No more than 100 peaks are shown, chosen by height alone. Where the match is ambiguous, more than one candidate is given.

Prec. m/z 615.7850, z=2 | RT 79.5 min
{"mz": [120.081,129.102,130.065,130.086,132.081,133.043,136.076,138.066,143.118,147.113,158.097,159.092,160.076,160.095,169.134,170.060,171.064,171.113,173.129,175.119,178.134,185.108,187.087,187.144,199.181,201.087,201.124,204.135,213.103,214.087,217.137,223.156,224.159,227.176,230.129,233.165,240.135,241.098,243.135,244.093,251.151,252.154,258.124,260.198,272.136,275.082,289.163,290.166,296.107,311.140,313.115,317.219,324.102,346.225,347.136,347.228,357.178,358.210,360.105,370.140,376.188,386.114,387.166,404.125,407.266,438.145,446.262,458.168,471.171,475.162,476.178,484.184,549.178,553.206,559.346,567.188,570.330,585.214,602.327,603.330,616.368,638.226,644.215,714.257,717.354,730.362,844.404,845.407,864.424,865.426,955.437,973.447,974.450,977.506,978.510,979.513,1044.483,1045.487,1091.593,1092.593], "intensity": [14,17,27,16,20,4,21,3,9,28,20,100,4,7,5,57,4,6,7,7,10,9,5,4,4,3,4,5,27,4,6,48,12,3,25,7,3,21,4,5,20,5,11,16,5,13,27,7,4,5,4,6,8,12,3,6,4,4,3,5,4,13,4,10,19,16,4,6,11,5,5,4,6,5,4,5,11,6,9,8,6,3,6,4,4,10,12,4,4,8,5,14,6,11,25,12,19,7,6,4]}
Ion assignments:
y1: 147.113
y2: 260.198
y3: 407.266
y4: 570.330
y5: 730.362
y6: 844.404
y7: 973.447
y8: 1044.483
b2: 258.124
b3: 387.166
y1-H2O: 129.102
y1-NH3: 130.086
y7-H2O: 955.437
b4-NH3: 484.184
b5-NH3: 644.215
a2: 230.129
internal ENC(+57.02)-H2O: 386.114
internal ENC(+57.02): 404.125
internal NC(+57.02)Y: 438.145
internal C(+57.02)YF: 471.171
internal AENC(+57.02): 475.162
internal ENC(+57.02)Y: 567.188
internal NC(+57.02)YF: 585.214
imm. F: 120.081
imm. C(cam): 133.043
imm. Y: 136.076
imm. W: 159.092
imm. W+i: 160.095
y6+i: 845.407
y7+i: 974.450
y8+i: 1045.487
Candidate: WAENC(+57.02)YFIK (high, 99%)
Modifications: carbamidomethylation on C5; Elemental formula: C58H79N13O15S; Theoretical neutral mass: 1229.5539 Da; Share of listed intensity explained: 41%; Species: Fusobacterium nucleatum

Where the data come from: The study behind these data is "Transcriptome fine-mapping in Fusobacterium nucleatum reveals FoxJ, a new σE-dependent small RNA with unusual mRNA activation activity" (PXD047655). Sample from Fusobacterium nucleatum subsp. nucleatum ATCC 23726. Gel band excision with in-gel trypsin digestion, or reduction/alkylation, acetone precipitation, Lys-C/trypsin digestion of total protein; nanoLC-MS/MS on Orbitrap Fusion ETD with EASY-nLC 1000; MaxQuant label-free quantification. Sample details: strain: ATCC 23726; material: cells; genome: NZ_CP028109.1. Digestion: trypsin. Measured on Orbitrap Fusion (HCD).